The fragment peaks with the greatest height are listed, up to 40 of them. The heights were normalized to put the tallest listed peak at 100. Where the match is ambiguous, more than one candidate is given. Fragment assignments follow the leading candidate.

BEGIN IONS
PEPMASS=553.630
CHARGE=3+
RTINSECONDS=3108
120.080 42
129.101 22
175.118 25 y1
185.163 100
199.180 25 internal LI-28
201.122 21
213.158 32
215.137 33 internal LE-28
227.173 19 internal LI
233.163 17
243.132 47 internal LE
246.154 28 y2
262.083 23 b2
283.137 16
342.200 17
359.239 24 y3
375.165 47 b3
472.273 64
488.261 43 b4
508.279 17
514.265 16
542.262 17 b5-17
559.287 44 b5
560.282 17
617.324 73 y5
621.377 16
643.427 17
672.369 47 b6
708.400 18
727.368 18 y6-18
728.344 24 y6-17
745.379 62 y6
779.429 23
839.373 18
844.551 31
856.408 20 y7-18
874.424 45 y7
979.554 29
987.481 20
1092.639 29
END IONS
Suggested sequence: M[Oxidation]NLIAILEQEEIAR
Match probability: 0.99
PTMs: oxidation on M1
Chemical formula: C71H123N19O24S
Measured neutral mass: 1657.868 Da

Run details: Proteolysis was carried out with trypsin. Instrument = Orbitrap Exploris 480; fragmentation = HCD.